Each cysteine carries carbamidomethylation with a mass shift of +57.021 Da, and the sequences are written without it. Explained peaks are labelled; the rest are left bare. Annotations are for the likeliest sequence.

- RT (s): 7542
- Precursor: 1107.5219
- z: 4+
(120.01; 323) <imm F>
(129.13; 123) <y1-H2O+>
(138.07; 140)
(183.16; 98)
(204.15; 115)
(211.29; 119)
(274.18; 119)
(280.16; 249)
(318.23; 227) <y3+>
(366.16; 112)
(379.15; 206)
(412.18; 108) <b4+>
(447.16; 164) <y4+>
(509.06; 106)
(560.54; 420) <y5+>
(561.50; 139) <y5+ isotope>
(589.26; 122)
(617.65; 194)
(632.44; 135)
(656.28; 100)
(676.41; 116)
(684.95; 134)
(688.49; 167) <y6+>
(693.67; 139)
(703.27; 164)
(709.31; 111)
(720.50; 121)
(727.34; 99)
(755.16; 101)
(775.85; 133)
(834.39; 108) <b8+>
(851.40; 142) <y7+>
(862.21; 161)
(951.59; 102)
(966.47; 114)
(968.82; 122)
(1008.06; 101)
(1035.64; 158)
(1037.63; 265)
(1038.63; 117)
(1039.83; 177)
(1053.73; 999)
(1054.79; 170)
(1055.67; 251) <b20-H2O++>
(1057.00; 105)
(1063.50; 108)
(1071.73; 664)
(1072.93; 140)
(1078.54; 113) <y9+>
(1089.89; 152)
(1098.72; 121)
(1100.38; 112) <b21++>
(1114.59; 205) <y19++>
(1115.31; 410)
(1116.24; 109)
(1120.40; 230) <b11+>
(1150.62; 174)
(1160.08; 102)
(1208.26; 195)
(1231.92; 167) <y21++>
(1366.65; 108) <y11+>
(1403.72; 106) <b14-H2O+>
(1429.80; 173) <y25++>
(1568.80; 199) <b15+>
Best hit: CGPPPPIDNGDITSFPLSVYAPASSVEYQCQNLYQLEGNK with an M+1 precursor, 80% / another sequence or form, 20%

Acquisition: Organism(s): Homo sapiens. Plasma was cleared by centrifugation and L1CAM/CD171 exosomes were captured on antibody-coated ELISA plates. Exosomes were lysed in SDS, reduced, alkylated and digested with Trypsin/Lys-C on S-trap micro filters. Easy-nLC 1000 with a 50 cm C18 EASY-Spray column and an Orbitrap Fusion, label-free. Protease used: trypsin. Fragment spectra were generated by HCD and measured on Orbitrap Fusion. Fragment masses are of low resolution, good to about 0.5 m/z.